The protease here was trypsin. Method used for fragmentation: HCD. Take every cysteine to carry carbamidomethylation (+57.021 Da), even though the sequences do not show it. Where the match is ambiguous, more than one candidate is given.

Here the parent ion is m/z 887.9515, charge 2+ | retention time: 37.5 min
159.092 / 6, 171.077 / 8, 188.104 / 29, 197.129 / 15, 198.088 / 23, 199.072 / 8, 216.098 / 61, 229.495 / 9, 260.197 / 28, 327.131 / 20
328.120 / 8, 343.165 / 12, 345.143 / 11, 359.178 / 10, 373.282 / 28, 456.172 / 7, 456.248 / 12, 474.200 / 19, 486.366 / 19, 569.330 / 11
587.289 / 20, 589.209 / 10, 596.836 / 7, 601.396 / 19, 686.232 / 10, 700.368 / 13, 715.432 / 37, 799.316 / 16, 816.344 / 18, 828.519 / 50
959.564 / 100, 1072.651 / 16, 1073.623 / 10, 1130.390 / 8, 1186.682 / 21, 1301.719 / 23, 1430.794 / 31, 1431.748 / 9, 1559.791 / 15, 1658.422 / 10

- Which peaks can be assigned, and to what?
  260.197 y_2 +LK; 373.282 y_3 +I; 486.366 y_4 +I; 601.396 y_5 +D; 715.432 y_6 +N; 828.519 y_7 +L; 959.564 y_8 +M; 1072.651 y_9 +I; 1186.682 y_10 +N; 1301.719 y_11 +D; 1559.791 y_13 +EE; 216.098 b_2 +NT; 345.143 b_3 +E; 589.209 b_5 +ED; 816.344 b_7 +NI; 198.088 b_2-H2O; 199.072 b_2-NH3; 327.131 b_3-H2O; 328.120 b_3-NH3; 456.172 b_4-H2O; 686.232 b_6-NH3; 799.316 b_7-NH3; 188.104 a_2; 359.178 int. NIM; 456.248 int. LNDI; 474.200 int. DNIM

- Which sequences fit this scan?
  1) NTEEDNIMLNDIILK, very high, 99%

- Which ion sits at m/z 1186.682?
  m/z 1186.682 is y_10: the last 10 residues (NIMLNDIILK), charge 1+.

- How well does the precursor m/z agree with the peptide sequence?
  With a calculated m/z of 887.9482, the error comes to +3.7 ppm.

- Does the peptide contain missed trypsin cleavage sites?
  No, none.